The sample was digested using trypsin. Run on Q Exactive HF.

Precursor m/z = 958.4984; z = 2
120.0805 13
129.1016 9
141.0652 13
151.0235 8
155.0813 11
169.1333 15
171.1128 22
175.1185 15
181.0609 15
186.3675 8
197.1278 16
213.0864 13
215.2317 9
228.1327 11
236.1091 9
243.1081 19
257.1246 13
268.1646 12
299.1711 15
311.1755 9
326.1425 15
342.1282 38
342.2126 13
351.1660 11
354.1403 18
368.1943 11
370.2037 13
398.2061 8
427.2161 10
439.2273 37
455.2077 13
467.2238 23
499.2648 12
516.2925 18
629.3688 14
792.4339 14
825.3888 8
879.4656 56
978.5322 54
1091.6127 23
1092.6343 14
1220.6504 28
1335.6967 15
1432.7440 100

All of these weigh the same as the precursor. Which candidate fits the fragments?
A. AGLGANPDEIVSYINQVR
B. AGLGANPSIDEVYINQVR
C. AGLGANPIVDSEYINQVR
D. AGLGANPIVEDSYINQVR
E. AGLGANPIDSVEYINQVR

A. Matched fragment ions of the b and y series: 13 for A, 8 for B, 8 for C, 9 for D and 8 for E.

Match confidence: high
Peak assignments:
171.11 internal GL
175.12 y1
213.09 internal PD
228.13 internal IN
243.11 internal NQ
299.17 b4
342.13 internal PDE
342.21 a5
370.20 b5
467.22 b6-NH3
499.26 y4-NH3
516.29 y4
629.37 y5
792.43 y6
825.39 b9
879.47 y7
978.53 y8
1091.61 y9
1220.65 y10
1335.70 y11
1432.74 y12